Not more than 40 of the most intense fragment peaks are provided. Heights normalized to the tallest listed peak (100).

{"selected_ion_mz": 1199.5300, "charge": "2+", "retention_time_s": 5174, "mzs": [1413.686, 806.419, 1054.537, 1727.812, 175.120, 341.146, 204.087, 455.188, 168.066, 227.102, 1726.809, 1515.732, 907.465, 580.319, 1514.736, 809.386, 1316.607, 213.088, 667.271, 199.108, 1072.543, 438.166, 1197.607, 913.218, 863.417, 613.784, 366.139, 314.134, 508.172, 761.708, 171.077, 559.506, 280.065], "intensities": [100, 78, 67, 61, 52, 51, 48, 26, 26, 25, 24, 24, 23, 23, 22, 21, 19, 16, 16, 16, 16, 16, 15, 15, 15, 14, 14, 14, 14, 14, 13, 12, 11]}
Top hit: DTPEN(deam)NPDTPFDFTPENYKR
Confidence in the match: tentative
Not ruled out: DTPENNPDTPFDFTPENYKR with an M+1 precursor, tentative; DTPENN(deam)PDTPFDFTPENYKR, doubtful
Neutral mass: 2397.045 Da
Peak labels (best match):
m/z 175.120: y1
m/z 580.319: y4
m/z 806.419: y6
m/z 907.465: y7
m/z 1054.537: y8
m/z 1413.686: y11
m/z 1514.736: y12
m/z 1726.809: y14
m/z 314.134: b3
m/z 199.108: int. TP
m/z 213.088: int. PD
m/z 227.102: int. PE
m/z 341.146: int. PEN
m/z 1515.732: y12 M+1

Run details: Organism(s): Homo sapiens. Experimental condition: material: lymph node metastasis tissue; clinical group: metastatic melanoma; extract: tryptic peptides, SCX fractionated; method: nano-LC C18, Q Exactive top10 DDA; fraction: SCX fraction 100 mM KCl. Enzyme used for proteolysis: trypsin. Spectra were acquired by HCD fragmentation.